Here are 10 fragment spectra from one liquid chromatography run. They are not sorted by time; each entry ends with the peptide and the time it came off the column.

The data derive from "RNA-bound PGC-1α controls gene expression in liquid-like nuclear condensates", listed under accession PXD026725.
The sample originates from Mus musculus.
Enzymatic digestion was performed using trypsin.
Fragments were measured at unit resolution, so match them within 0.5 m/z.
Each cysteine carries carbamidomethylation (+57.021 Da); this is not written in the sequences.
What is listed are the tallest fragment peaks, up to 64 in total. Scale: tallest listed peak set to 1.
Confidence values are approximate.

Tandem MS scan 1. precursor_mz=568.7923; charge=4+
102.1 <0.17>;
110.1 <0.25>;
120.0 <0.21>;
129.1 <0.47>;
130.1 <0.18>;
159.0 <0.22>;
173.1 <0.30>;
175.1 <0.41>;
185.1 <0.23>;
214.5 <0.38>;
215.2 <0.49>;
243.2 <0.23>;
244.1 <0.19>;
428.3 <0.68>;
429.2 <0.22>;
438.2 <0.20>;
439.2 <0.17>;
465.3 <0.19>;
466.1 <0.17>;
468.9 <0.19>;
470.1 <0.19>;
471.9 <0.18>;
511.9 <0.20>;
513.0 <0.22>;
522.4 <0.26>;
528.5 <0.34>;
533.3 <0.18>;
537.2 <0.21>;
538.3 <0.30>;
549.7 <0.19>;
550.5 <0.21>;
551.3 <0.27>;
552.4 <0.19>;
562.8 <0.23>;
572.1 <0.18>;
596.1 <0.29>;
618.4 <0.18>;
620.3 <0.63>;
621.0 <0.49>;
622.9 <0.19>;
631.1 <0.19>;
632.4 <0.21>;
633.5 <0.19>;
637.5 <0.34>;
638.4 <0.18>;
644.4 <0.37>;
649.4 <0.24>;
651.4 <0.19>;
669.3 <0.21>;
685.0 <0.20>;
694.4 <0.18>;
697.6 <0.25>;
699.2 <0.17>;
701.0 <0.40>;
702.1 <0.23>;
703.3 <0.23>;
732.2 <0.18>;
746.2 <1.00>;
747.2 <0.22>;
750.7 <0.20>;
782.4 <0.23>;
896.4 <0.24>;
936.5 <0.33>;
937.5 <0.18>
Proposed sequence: IETDHWPGPPSLAAVGTDPRR (confidence 99%)
Peaks accounted for:
m/z 175.1: y1
m/z 428.3: y3
m/z 644.4: y5
m/z 471.9: y9++
m/z 528.5: y10++
m/z 572.1: y11++
m/z 620.3: y12++
m/z 697.6: y14++
m/z 746.2: y15++
m/z 243.2: b2
m/z 596.1: b5
m/z 782.4: b6
m/z 936.5: b8
m/z 468.9: b8++
m/z 215.2: a2
m/z 110.1: imm. H
m/z 159.0: imm. W
m/z 429.2: y3 isotope
m/z 937.5: b8 isotope
tR = 56.5 min

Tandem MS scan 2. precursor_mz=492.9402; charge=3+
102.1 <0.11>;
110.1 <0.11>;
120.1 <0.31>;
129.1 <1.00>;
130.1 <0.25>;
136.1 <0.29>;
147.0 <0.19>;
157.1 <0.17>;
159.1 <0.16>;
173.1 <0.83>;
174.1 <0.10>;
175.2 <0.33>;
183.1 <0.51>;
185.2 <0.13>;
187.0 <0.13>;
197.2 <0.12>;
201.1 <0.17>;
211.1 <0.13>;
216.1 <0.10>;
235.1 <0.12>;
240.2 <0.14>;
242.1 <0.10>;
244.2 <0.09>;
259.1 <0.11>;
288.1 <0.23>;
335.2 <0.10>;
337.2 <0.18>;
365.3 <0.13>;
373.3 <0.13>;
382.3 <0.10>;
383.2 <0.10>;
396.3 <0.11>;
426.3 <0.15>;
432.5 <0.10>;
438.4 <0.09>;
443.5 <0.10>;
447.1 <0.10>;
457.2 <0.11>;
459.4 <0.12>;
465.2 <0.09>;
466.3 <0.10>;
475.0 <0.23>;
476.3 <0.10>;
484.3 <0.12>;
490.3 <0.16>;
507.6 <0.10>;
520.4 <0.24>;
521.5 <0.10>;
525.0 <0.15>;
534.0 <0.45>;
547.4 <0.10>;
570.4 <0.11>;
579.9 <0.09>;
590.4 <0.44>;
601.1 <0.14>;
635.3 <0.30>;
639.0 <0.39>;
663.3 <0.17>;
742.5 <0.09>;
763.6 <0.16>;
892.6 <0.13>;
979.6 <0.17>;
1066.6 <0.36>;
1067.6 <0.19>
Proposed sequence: SLPLSSEKDFVVR (confidence 99%)
Peaks accounted for:
m/z 175.2: y1
m/z 373.3: y3
m/z 520.4: y4
m/z 635.3: y5
m/z 763.6: y6
m/z 382.3: y6++
m/z 892.6: y7
m/z 447.1: y7++
m/z 979.6: y8
m/z 490.3: y8++
m/z 1066.6: y9
m/z 534.0: y9++
m/z 590.4: y10++
m/z 639.0: y11++
m/z 201.1: b2
m/z 157.1: y1-H2O
m/z 183.1: b2-H2O
m/z 173.1: a2
m/z 120.1: imm. F
m/z 521.5: y4 isotope
m/z 1067.6: y9 isotope
tR = 53.0 min

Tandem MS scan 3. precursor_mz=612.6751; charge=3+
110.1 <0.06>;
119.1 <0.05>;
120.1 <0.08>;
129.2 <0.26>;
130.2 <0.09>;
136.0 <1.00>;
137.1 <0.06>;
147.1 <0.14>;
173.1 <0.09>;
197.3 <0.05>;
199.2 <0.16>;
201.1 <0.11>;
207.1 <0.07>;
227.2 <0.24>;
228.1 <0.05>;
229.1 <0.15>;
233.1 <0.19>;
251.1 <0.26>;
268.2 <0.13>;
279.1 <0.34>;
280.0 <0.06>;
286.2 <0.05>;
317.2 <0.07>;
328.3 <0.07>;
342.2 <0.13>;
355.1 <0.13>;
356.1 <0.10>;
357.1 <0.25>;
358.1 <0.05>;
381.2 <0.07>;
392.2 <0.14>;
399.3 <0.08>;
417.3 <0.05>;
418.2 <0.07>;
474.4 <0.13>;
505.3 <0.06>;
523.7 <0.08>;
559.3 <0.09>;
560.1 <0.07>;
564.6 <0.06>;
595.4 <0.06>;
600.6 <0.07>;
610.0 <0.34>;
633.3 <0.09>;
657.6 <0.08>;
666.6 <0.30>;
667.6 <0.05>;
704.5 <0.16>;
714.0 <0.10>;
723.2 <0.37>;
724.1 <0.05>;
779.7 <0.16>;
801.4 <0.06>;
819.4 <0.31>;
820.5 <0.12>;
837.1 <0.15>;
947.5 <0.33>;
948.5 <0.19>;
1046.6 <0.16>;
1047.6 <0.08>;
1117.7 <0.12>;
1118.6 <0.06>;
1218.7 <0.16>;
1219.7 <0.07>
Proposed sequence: YDILLTAVKDATNTGIK (confidence 99%)
Peaks accounted for:
m/z 147.1: y1
m/z 317.2: y3
m/z 418.2: y4
m/z 633.3: y6
m/z 704.5: y7
m/z 819.4: y8
m/z 947.5: y9
m/z 474.4: y9++
m/z 1046.6: y10
m/z 523.7: y10++
m/z 1117.7: y11
m/z 559.3: y11++
m/z 1218.7: y12
m/z 610.0: y12++
m/z 666.6: y13++
m/z 723.2: y14++
m/z 779.7: y15++
m/z 279.1: b2
m/z 392.2: b3
m/z 505.3: b4
m/z 129.2: y1-H2O
m/z 801.4: y8-H2O
m/z 714.0: y14-H2O++
m/z 251.1: a2
m/z 136.0: imm. Y
m/z 820.5: y8 isotope
m/z 948.5: y9 isotope
m/z 1047.6: y10 isotope
m/z 1118.6: y11 isotope
m/z 1219.7: y12 isotope
tR = 63.3 min

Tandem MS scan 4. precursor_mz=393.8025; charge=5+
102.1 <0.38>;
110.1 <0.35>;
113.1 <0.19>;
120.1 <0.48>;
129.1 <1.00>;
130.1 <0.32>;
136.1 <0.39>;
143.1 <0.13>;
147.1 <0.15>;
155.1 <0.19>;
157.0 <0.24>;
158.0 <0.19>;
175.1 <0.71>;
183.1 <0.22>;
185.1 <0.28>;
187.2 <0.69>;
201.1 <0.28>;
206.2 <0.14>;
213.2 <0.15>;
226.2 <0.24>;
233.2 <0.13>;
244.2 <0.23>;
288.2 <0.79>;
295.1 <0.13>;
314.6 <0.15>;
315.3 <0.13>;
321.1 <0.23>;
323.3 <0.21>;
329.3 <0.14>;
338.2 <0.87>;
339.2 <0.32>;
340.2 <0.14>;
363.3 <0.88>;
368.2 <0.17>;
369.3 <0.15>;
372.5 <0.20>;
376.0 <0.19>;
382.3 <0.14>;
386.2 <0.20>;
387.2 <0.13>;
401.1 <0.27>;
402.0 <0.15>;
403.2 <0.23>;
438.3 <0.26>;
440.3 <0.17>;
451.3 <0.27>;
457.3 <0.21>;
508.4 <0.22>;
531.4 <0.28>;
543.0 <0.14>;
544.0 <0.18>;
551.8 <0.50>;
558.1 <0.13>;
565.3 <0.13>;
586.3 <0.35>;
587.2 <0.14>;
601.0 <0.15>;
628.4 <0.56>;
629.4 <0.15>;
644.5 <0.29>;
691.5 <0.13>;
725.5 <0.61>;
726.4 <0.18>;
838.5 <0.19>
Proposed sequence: SPQHFHRPDQGINIYR (confidence 99%)
Peaks accounted for:
m/z 175.1: y1
m/z 338.2: y2
m/z 451.3: y3
m/z 565.3: y4
m/z 185.1: b2
m/z 644.5: b11++
m/z 295.1: b3-H2O
m/z 551.8: b9++ or y13+++
m/z 110.1: imm. H
m/z 120.1: imm. F
m/z 136.1: imm. Y
tR = 35.6 min

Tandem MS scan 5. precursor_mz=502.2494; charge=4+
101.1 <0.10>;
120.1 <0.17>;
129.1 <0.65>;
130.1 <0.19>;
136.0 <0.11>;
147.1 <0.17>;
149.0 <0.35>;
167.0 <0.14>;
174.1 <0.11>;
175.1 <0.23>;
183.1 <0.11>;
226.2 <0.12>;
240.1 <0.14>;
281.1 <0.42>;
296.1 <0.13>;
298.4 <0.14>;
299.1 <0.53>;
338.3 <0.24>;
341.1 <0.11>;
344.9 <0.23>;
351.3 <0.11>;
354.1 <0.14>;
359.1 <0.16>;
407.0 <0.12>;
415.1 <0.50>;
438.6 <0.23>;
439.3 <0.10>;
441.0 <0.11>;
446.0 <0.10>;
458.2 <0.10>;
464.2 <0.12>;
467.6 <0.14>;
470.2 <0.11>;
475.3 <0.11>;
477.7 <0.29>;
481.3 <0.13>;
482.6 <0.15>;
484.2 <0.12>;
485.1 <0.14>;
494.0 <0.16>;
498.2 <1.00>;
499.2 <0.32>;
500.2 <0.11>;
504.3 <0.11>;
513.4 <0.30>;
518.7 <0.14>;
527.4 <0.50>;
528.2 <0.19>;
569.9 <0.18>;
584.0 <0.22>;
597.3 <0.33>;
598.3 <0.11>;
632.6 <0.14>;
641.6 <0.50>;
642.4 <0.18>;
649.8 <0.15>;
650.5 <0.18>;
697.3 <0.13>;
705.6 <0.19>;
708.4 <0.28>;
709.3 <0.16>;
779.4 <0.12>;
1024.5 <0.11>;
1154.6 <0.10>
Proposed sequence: KEAENPREVLDQVCYR (confidence 99%)
Peaks accounted for:
m/z 175.1: y1
m/z 338.3: y2
m/z 498.2: y3
m/z 597.3: y4
m/z 299.1: y4++
m/z 458.2: b4
m/z 477.7: b8++
m/z 641.6: b11++
m/z 705.6: b12++
m/z 481.3: y3-NH3
m/z 708.4: y5-NH3
m/z 240.1: b2-H2O
m/z 101.1: a1
m/z 584.0: b10++ or y14+++
m/z 136.0: imm. Y
m/z 499.2: y3 isotope
m/z 598.3: y4 isotope
m/z 709.3: y5-NH3 isotope
tR = 45.7 min

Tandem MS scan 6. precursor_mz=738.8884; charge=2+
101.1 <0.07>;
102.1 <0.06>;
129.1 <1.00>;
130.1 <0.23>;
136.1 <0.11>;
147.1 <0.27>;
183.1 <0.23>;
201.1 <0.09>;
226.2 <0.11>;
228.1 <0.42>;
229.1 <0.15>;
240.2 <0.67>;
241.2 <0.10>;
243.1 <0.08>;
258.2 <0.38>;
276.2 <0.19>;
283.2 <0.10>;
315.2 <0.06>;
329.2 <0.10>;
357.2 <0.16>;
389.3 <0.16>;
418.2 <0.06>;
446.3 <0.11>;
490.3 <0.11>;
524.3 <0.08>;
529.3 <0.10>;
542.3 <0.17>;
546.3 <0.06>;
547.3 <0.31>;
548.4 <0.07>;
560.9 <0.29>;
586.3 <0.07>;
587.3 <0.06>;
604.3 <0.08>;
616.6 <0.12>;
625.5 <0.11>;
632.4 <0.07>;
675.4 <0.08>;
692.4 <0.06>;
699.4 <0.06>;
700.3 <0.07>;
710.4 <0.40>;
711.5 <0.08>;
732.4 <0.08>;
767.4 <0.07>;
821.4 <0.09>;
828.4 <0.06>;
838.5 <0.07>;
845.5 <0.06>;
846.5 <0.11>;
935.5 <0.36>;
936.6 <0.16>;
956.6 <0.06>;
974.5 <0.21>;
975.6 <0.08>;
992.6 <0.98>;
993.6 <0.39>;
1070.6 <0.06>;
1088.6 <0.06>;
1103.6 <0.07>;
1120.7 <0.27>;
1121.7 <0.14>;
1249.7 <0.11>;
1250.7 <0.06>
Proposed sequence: GAVEKGPQYGTLEK (confidence 99%)
Peaks accounted for:
m/z 147.1: y1
m/z 276.2: y2
m/z 389.3: y3
m/z 490.3: y4
m/z 547.3: y5
m/z 710.4: y6
m/z 838.5: y7
m/z 935.5: y8
m/z 992.6: y9
m/z 1120.7: y10
m/z 560.9: y10++
m/z 1249.7: y11
m/z 625.5: y11++
m/z 129.1: b2
m/z 228.1: b3
m/z 357.2: b4
m/z 542.3: b6
m/z 767.4: b8
m/z 1088.6: b11
m/z 258.2: y2-H2O
m/z 529.3: y5-H2O
m/z 692.4: y6-H2O
m/z 821.4: y7-NH3
m/z 974.5: y9-H2O
m/z 1103.6: y10-NH3
m/z 524.3: b6-H2O
m/z 1070.6: b11-H2O
m/z 101.1: a2
m/z 329.2: a4
m/z 136.1: imm. Y
m/z 548.4: y5 isotope
m/z 711.5: y6 isotope
m/z 936.6: y8 isotope
m/z 975.6: y9-H2O isotope
m/z 993.6: y9 isotope
m/z 1121.7: y10 isotope
m/z 1250.7: y11 isotope
tR = 30.0 min

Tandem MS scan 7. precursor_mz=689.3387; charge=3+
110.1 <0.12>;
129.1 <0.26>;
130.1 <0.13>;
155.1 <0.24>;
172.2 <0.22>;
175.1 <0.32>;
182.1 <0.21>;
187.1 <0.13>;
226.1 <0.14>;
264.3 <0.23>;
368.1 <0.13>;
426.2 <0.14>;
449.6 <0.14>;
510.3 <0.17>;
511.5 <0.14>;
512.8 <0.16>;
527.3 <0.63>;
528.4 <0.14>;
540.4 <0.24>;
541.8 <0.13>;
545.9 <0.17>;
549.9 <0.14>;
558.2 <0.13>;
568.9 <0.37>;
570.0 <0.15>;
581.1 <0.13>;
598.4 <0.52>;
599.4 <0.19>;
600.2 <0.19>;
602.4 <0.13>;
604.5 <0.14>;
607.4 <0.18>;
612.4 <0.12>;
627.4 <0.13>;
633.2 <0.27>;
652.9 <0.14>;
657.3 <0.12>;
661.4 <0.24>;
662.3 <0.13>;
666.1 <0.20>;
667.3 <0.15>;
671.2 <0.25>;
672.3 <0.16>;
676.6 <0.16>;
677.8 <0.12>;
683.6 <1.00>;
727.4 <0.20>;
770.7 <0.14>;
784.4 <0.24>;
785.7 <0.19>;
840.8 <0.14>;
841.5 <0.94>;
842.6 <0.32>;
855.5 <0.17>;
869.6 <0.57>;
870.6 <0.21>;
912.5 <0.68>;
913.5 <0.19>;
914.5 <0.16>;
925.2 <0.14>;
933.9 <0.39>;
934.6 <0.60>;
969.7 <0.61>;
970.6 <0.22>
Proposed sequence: QAEGGERGSGPAGAGGEAPAALR (confidence 99%)
Peaks accounted for:
m/z 175.1: y1
m/z 527.3: y5
m/z 264.3: y5++
m/z 598.4: y6
m/z 727.4: y7
m/z 784.4: y8
m/z 841.5: y9
m/z 912.5: y10
m/z 869.6: y20++
m/z 933.9: y21++
m/z 969.7: y22++
m/z 770.7: b18++
m/z 510.3: y5-NH3
m/z 182.1: b2-H2O
m/z 426.2: b5-NH3
m/z 540.4: b12-H2O++
m/z 172.2: a2
m/z 683.6: p-H2O+++
m/z 528.4: y5 isotope
m/z 599.4: y6 isotope
m/z 842.6: y9 isotope
m/z 913.5: y10 isotope
tR = 31.7 min

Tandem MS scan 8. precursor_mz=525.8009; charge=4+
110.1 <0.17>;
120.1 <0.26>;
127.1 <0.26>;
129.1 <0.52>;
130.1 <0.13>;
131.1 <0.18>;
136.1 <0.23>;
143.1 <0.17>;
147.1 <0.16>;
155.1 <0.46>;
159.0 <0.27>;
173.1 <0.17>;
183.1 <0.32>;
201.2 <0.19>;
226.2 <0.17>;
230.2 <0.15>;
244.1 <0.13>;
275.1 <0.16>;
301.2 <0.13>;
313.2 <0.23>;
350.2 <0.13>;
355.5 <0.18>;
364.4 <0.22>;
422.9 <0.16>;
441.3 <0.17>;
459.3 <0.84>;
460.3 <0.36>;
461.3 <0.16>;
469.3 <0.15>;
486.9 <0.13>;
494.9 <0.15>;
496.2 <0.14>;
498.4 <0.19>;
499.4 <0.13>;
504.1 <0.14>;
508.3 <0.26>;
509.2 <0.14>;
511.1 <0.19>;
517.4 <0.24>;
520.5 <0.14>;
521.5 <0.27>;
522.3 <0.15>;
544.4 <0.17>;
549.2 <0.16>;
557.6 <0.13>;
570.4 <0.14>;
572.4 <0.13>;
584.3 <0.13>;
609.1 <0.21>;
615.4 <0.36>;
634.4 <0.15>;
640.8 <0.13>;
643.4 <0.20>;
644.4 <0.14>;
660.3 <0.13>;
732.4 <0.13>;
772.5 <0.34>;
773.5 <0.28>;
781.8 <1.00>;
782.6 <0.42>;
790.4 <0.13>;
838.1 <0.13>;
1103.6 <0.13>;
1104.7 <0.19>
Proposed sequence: TGLGPLPGTHGVLQAEIPSKK (confidence 99%)
Peaks accounted for:
m/z 147.1: y1
m/z 275.1: y2
m/z 459.3: y4
m/z 230.2: y4++
m/z 572.4: y5
m/z 772.5: y7
m/z 781.8: y15++
m/z 838.1: y16++
m/z 159.0: b2
m/z 494.9: b11++
m/z 544.4: b12++
m/z 129.1: y1-H2O
m/z 441.3: y4-H2O
m/z 131.1: a2
m/z 244.1: a3
m/z 110.1: imm. H
tR = 54.9 min

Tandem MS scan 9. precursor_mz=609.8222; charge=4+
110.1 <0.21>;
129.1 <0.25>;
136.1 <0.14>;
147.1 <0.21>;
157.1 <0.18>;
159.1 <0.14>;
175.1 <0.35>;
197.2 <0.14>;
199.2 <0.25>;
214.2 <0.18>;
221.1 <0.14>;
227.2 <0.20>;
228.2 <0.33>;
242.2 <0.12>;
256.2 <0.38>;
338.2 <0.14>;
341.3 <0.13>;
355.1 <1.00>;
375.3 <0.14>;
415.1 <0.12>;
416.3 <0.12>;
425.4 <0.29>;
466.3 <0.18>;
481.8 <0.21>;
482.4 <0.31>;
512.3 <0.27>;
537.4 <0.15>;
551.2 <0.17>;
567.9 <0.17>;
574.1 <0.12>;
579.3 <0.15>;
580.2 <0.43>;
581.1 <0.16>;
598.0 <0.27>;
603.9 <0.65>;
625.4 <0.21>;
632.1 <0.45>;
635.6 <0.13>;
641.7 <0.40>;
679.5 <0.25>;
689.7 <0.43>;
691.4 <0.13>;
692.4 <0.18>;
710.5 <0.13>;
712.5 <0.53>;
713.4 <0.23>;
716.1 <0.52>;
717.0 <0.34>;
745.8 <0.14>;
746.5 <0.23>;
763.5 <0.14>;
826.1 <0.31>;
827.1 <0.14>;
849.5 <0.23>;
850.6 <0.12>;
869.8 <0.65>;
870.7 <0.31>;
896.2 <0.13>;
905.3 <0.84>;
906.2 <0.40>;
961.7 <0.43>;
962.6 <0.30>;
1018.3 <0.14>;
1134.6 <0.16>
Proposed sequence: SSVQLLASCIDKGDLHSLHSLR (confidence 99%)
Peaks accounted for:
m/z 375.3: y3
m/z 512.3: y4
m/z 625.4: y5
m/z 712.5: y6
m/z 849.5: y7
m/z 425.4: y7++
m/z 962.6: y8
m/z 481.8: y8++
m/z 1134.6: y10
m/z 567.9: y10++
m/z 632.1: y11++
m/z 689.7: y12++
m/z 745.8: y13++
m/z 826.1: y14++
m/z 551.2: y14+++
m/z 869.8: y15++
m/z 580.2: y15+++
m/z 905.3: y16++
m/z 603.9: y16+++
m/z 961.7: y17++
m/z 641.7: y17+++
m/z 1018.3: y18++
m/z 147.1: a2
m/z 157.1: b2-H2O or y1-H2O
m/z 175.1: y1 or b2
m/z 110.1: imm. H
m/z 713.4: y6 isotope
m/z 850.6: y7 isotope
tR = 56.8 min

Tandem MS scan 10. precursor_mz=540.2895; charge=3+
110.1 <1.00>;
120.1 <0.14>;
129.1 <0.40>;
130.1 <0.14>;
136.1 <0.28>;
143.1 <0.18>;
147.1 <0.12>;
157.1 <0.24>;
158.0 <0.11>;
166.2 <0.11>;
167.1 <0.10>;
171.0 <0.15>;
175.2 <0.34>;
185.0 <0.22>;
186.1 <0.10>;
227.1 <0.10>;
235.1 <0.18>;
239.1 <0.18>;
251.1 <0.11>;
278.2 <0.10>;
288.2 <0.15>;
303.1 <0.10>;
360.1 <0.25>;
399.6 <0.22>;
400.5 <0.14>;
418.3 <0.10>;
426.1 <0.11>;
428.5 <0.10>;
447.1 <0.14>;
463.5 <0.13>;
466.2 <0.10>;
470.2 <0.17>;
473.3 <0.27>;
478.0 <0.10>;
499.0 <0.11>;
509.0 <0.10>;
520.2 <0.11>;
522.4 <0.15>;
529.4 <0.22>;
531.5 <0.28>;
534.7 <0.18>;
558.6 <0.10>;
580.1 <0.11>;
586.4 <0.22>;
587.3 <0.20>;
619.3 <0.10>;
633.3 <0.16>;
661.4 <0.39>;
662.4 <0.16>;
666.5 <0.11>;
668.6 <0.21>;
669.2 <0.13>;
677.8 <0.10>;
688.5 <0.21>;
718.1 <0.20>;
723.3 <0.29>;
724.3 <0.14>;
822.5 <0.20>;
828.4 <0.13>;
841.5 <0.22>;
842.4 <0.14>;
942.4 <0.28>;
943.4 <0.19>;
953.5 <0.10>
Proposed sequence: IAVYDDNNKLIGQR (confidence 99%)
Peaks accounted for:
m/z 175.2: y1
m/z 303.1: y2
m/z 360.1: y3
m/z 473.3: y4
m/z 586.4: y5
m/z 828.4: y7
m/z 942.4: y8
m/z 529.4: y9++
m/z 668.6: y11++
m/z 718.1: y12++
m/z 185.0: b2
m/z 447.1: b4
m/z 157.1: a2 or y1-H2O
m/z 136.1: imm. Y
m/z 943.4: y8 isotope
tR = 43.0 min